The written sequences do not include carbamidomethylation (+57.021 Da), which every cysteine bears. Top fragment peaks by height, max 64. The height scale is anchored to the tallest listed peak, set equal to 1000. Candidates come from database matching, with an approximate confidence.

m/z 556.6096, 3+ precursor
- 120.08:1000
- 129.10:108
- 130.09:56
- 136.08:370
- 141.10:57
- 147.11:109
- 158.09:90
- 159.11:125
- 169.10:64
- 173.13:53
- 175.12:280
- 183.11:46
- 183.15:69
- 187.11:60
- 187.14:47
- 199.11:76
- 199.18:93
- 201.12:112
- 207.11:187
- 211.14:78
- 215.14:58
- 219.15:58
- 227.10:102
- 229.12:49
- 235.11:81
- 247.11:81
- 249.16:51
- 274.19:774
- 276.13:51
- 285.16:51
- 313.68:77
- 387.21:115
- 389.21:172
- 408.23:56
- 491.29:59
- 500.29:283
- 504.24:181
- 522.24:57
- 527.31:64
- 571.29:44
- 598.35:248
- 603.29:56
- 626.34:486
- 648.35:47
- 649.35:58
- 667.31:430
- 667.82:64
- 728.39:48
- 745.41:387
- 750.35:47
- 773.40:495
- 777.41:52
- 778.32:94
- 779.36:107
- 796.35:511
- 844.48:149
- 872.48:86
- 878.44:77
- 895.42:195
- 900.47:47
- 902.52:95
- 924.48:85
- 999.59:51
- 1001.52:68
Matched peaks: 175.12 is y1, 274.19 is y2, 389.21 is y3, 504.24 is y4, 667.31 is y5, 796.35 is y6, 895.42 is y7, 408.23 is b4, 626.34 is b6, 313.68 is b6++, 387.21 is b7++, 872.48 is b8, 1001.52 is b9, 158.09 is y1-NH3, 598.35 is a6, 844.48 is a8, 201.12 is internal VE-CO, 229.12 is internal VE, 276.13 is internal GFA, 120.08 is F immonium, 136.08 is Y immonium
Best match: RPPGFAFVEYDDVR (very high)
Molecular formula: C77H110N20O22 | Intensity explained: 58% | Bonds covered: 9 of 13 | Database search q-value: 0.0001 | Neutral mass: 1666.807 Da | Order taken from the database: R1-G4, F5-A6

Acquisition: Protease: trypsin. Ions fragmented via HCD.